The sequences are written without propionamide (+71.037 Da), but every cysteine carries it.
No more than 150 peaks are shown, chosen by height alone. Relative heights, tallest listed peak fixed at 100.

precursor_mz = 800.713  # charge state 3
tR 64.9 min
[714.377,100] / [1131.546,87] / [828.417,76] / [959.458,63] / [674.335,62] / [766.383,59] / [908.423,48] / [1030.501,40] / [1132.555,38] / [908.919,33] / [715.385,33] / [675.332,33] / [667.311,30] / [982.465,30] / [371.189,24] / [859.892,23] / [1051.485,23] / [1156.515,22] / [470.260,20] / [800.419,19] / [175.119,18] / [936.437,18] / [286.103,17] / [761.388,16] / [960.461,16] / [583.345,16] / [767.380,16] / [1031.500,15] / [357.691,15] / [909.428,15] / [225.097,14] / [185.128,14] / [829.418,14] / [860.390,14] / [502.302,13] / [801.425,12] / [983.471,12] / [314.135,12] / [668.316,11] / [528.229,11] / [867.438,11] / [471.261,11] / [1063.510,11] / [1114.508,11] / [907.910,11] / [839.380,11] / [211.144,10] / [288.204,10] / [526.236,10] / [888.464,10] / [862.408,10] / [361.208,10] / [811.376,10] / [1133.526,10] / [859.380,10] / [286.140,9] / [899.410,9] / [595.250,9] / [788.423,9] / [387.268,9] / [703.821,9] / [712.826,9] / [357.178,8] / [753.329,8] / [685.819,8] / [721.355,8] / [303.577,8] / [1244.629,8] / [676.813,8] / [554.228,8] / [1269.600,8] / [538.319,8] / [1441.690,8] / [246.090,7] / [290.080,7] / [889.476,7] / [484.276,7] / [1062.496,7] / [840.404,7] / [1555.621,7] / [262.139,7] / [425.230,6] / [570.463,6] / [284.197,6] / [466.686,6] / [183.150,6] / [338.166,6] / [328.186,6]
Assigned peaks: 175.119 (y1), 225.097 (b2), 246.090 (internal MN), 288.204 (y2), 290.080 (internal DC), 328.186 (internal DVL), 357.691 (y6++), 387.268 (y3), 502.302 (y4), 526.236 (a5), 554.228 (b5), 667.311 (b6), 668.316 (b6 isotope), 676.813 (b12-H2O++), 685.819 (b12++), 712.826 (b13-NH3++), 714.377 (y6), 715.385 (y6 isotope), 721.355 (b13++), 766.383 (b7), 767.380 (b7 isotope), 828.417 (y7), 829.418 (y7 isotope), 867.438 (b8), 959.458 (y8), 960.461 (y8 isotope), 982.465 (b9), 983.471 (b9 isotope), 1030.501 (y9), 1031.500 (y9 isotope), 1114.508 (y10-NH3), 1131.546 (y10), 1132.555 (y10 isotope), 1156.515 (b10), 1244.629 (y11), 1269.600 (b11), 1441.690 (b13)
First choice: SHNSQLVTDCITAMNPDDVLR
Probability: 0.99
Mods: only the fixed ones
Chemical formula: C98H162N30O36S2
Intensity explained: 55%
Bond coverage: 16 of 20
Species: Bos taurus
Residues the ladder does not order: S1-H2, N3-Q5, P16-D17

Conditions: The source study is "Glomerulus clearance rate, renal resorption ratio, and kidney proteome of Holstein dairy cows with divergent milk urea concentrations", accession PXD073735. The sample under study is from Bos taurus. Conditions of this sample: strain: German Holstein; material: kidney cortex and medulla; medium: total mixed ration, 15% crude protein. The digesting enzyme was trypsin. Which instrument? Q Exactive HF.